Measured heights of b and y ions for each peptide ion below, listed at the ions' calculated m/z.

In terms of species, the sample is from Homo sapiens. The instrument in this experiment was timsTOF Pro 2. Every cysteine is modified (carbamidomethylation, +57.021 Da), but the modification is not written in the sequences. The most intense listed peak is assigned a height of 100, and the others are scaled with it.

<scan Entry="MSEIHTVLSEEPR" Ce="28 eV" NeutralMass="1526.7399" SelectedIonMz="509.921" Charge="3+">
<peak_mz>401.2143 530.2569 534.2776 617.2889 698.8570 699.3130 730.3730 829.4414 911.4655</peak_mz>
<abundance>80 75 25 50 100 85 40 51 55</abundance>
<label>"y3" "y4" "y9^2" "y5" "y12^2" "b6" "y6" "y7" "b8"</label>
</scan>

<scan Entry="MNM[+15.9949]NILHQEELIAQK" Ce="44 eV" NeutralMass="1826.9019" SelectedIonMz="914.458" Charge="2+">
<peak_mz>275.1714 346.2085 393.1261 459.2926 620.2531 733.3372 830.4618 870.3961 958.5204 1095.5793 1127.4972 1256.5398 1482.7080</peak_mz>
<abundance>100 86 45 79 59 14 48 52 64 39 25 45 52</abundance>
<label>"y2" "y3" "b3" "y4" "b5" "b6" "y7" "b7" "y8" "y9" "b9" "b10" "b12"</label>
</scan>

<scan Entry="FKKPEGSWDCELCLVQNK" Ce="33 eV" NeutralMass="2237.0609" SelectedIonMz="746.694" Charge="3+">
<peak_mz>261.1557 276.1707 389.2143 404.2656 437.7444 488.2827 502.2657 538.2640 582.2810 601.3668 618.2793 630.3610 639.7945 682.8006 687.3824 739.3427 761.3975 819.3580 874.4815 875.9000 917.9086 925.4342 960.4938 981.9561 989.4635 1003.5241 1046.4850 1075.5208 1163.5547 1364.5940</peak_mz>
<abundance>48 33 36 41 10 32 39 40 85 58 31 40 34 31 25 100 46 32 23 27 38 23 25 27 21 21 12 21 26 14</abundance>
<label>"y2" "b2" "y3" "b3" "y7^2" "y4" "y8^2" "b9^2" "y9^2" "y5" "b10^2" "b5" "y10^2" "b11^2" "b6" "b12^2" "y6" "b13^2" "y7" "b14^2" "y15^2" "b15^2" "b8" "y16^2" "b16^2" "y8" "b17^2" "b9" "y9" "b11"</label>
</scan>

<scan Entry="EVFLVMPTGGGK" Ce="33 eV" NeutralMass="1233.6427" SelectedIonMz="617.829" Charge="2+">
<peak_mz>229.1183 261.1557 318.1772 376.1867 419.2249 489.2708 516.2776 588.3392 647.3181 719.3796 746.3865 859.4706 1006.5390 1105.6074</peak_mz>
<abundance>21 19 29 38 38 41 53 56 100 20 52 34 17 11</abundance>
<label>"b2" "y3" "y4" "b3" "y5" "b4" "y6" "b5" "y7" "b6" "y8" "y9" "y10" "y11"</label>
</scan>

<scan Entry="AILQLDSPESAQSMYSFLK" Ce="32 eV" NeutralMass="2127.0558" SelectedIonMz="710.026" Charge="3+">
<peak_mz>298.2125 329.1840 407.2653 426.2711 494.2973 502.2495 539.3552 581.2841 654.3821 657.3607 694.3317 737.8478 741.4141 788.4011 851.9033 875.4332 967.5095 1003.4918 1074.5288 1161.5609 1474.6882</peak_mz>
<abundance>42 55 27 53 23 100 41 47 33 17 49 40 91 26 33 25 3 28 21 25 20</abundance>
<label>"b3" "y5^2" "y3" "b4" "y4" "y8^2" "b5" "y10^2" "b6" "y5" "y12^2" "y13^2" "b7" "y6" "y15^2" "y7" "b9" "y8" "y9" "y10" "y13"</label>
</scan>

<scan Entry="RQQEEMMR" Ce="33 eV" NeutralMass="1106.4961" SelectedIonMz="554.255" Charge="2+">
<peak_mz>285.1670 413.2256 437.1999 542.2681 566.2425 671.3107 695.2851 802.3512 823.3437 933.3917 951.4023</peak_mz>
<abundance>38 39 69 86 65 37 55 63 100 59 81</abundance>
<label>"b2" "b3" "y3" "b4" "y4" "b5" "y5" "b6" "y6" "b7" "y7"</label>
</scan>

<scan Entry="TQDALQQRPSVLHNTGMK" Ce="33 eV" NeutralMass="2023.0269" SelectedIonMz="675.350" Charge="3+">
<peak_mz>230.1135 278.1533 345.1405 416.1776 550.2654 669.3622 748.3936 800.4083 804.9355 840.4541 897.9676 899.4767</peak_mz>
<abundance>44 36 25 100 61 90 20 42 91 46 58 53</abundance>
<label>"b2" "y2" "b3" "b4" "y5" "b12^2" "y13^2" "y7" "y14^2" "y15^2" "y16^2" "y8"</label>
</scan>